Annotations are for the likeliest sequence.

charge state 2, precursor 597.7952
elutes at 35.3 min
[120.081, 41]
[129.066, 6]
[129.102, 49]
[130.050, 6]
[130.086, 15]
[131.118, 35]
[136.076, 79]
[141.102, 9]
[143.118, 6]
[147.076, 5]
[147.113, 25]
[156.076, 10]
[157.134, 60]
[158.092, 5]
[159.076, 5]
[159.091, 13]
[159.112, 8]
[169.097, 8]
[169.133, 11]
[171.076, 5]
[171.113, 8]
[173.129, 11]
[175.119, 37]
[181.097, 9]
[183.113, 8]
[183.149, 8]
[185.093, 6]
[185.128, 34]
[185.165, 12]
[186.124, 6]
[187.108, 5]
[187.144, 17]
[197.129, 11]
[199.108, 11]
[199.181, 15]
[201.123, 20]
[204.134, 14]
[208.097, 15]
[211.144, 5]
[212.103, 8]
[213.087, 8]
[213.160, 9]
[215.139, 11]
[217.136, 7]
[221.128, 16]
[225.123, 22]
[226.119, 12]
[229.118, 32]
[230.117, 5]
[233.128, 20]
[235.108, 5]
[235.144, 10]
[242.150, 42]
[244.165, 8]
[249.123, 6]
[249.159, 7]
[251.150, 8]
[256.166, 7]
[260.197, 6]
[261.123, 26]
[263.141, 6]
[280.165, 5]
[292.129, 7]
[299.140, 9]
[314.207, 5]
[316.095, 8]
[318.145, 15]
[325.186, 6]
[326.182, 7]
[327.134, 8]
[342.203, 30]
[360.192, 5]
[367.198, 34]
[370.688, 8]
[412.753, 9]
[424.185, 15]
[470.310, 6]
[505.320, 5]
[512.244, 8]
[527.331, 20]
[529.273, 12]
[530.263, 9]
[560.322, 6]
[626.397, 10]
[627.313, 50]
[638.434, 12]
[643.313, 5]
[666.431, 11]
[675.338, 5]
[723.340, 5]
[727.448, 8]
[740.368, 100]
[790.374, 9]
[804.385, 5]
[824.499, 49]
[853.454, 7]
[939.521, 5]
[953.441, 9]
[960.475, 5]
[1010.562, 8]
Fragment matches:
- y1, 147.113
- y2, 204.134
- y3, 367.198
- y4, 530.263
- y5, 627.313
- y6, 790.374
- y7, 953.441
- b2, 242.150
- y1-18, 129.102
- y1-17, 130.086
- y2-18, 186.124
- y2-17, 187.108
- b2-17, 225.123
- int(YYP), 424.185
- imm(Y), 136.076
Ranked matches:
- LQYYPYYGK 99%
Modified residues: none | Chemical formula: C60H79N11O15 | Monoisotopic mass: 1193.5757 Da | Mass error: +0.1 ppm | Share of listed intensity explained: 26% | Bond coverage: 7 of 8 | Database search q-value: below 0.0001 | Source protein: Sodium/potassium-transporting ATPase subunit beta-1 (Atp1b1, P14094) | Location: 241-249 | Observed mass: 1193.576 Da | Specificity: one end was not made by the enzyme | Residues the ladder does not order: L1-Q2

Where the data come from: Sample from Mus musculus. The study examines how loss of complex I subunit NDUFS4, in a mouse model of Leigh syndrome, affects complex I structure, assembly and function. This dataset gives label-free relative quantification of proteins in kidney mitochondrial membranes from wild-type and ndufs4 knockout littermates, with repeated injections of one sample per genotype. The sample: material: kidney mitochondrial membranes; genotype: wild type; health: healthy; time: age 4-5 weeks. enzyme=trypsin. Mass spectrometer: Q Exactive HF. Fragmentation method: HCD.